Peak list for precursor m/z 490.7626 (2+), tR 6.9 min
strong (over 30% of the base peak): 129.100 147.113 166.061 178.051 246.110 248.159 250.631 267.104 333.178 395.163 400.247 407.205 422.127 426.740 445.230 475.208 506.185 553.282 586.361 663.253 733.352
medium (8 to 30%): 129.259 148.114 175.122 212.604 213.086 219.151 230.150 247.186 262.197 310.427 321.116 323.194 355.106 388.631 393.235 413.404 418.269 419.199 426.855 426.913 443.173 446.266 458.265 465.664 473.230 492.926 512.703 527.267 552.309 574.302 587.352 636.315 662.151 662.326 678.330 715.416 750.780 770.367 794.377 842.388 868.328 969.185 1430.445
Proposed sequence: [Acetyl]-SHQPAVATK, 99%
Molecular formula: C42H69N13O14
Precursor mass error: +2.0 ppm
Intensity explained: 26%
Bond coverage: 6 of 8
From protein: Isoform 2 of Metalloreductase STEAP3 (STEAP3, Q658P3-2)
Taxon: Homo sapiens
Stretches of unproven order: S1-H2, P4-A5
Assignments: {"y(1)": 147.11, "y(6)": 586.36, "y(2)": 248.16, "b(3)": 395.16, "b(7)": 733.35, "b(2)": 267.10, "y(2)-H2O": 230.15, "y(1)+i": 148.11, "b(6)": 662.33, "y(4)": 418.27}

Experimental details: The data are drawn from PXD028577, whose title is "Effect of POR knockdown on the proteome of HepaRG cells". organism=Homo sapiens. For digestion, trypsin was used. Instrument = 6550 iFunnel Q-TOF LC/MS.